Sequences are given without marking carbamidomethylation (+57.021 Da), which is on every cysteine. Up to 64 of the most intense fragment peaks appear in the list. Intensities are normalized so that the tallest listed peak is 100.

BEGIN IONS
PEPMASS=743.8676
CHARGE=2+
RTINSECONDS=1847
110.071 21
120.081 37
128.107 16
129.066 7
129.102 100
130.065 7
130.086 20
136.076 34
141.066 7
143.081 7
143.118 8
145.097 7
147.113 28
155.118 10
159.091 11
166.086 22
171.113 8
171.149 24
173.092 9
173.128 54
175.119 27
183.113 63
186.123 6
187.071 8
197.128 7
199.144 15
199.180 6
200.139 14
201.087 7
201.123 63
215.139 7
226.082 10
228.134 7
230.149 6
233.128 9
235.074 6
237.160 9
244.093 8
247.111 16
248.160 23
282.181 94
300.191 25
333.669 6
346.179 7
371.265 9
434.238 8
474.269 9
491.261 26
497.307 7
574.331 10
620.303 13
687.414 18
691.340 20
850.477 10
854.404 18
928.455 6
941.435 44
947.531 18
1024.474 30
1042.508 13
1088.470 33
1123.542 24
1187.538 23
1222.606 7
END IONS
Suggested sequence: VTVVM(ox)SYAEGWTK
Estimated probability: 99%
Other contenders: n/a
Modified residues: oxidation on M5
Formula: C67H103N15O21S
Bond coverage: 11 of 12
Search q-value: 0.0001
Source protein: SH3 domain protein (RIL182_01722, C7GCC0)
Position in protein: 421-433
Protein's organism: Roseburia intestinalis
Observed mass: 1485.721 Da
Residues whose order the peaks leave open: V1-T2
Peaks accounted for: 129.102 = y1-18; 130.086 = y1-17; 136.076 = imm Y; 147.113 = y1; 159.091 = imm W; 171.149 = internal VV-28; 173.092 = internal AE-28; 173.128 = a2; 183.113 = b2-18; 199.144 = internal VV; 201.087 = internal AE; 201.123 = b2; 230.149 = y2-18; 235.074 = internal M(ox)S; 247.111 = internal VM(ox); 248.160 = y2; 282.181 = b3-18; 300.191 = b3; 346.179 = internal VVM(ox); 434.238 = y3; 491.261 = y4; 620.303 = y5; 691.340 = y6; 854.404 = y7; 941.435 = y8; 1024.474 = y9-64; 1088.470 = y9; 1123.542 = y10-64; 1187.538 = y10; 1222.606 = y11-64
Another precursor seems to contribute: ADEGKFYETENPYLQTAVR [z=3] - 175.119 = y1; 187.071 = b2; 574.331 = y5; 687.414 = y6; 850.477 = y7; 947.531 = y8

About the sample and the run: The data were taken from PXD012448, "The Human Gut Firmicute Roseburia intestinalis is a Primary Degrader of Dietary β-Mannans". The analysed material came from Roseburia intestinalis L1-82. Peptides were generated by digestion with trypsin. How were the spectra acquired? On Q Exactive, using HCD.